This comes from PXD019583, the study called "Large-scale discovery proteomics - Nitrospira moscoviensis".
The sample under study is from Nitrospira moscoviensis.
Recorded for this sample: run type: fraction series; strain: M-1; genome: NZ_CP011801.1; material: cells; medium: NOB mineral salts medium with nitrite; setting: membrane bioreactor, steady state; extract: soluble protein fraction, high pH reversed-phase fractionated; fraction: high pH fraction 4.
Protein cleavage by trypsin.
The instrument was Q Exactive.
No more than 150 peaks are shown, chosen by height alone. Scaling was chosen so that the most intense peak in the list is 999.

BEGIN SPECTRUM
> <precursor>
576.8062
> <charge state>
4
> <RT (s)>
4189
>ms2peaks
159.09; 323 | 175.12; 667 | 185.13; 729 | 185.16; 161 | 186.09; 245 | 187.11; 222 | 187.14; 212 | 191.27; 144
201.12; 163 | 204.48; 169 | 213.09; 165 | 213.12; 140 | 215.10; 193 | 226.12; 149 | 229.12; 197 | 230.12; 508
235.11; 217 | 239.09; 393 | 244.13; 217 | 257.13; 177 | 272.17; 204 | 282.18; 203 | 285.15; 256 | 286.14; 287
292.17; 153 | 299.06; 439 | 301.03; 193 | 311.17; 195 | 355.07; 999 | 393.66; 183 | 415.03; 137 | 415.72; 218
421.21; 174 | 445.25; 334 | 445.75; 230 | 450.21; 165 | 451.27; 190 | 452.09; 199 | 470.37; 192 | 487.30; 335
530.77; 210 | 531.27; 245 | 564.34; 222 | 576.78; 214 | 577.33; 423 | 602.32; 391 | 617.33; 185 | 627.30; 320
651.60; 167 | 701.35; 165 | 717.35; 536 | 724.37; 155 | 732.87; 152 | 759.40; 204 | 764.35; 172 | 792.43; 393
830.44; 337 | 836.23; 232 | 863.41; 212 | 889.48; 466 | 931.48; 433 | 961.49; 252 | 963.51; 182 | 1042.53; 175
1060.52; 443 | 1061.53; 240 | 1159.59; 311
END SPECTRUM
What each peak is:
175.12 → y1
272.17 → y2
487.30 → y4
602.32 → y5
717.35 → y6
830.44 → y7
415.72 → y7^2+
931.48 → y8
311.17 → y8^3+
1060.52 → y9
530.77 → y9^2+
1159.59 → y10
185.13 → b2
1042.53 → y9-H2O
531.27 → y9^2+ M+1
1061.53 → y9 M+1
Ranking:
1) AIVDFDKGTVVVETLDDKSPR 99%
PTMs: none
Elemental formula: C101H166N26O35
Theoretical neutral mass: 2303.2009 Da
Matched intensity: 31%
Bond coverage: 10 of 20
Protein: Membrane-bound lytic murein transglycosylase C (mltC, A0A0K2GB66)
Position in protein: 116-136
Organism: Nitrospira moscoviensis
Residues whose order the peaks leave open: A1-I2, V3-V11, K18-S19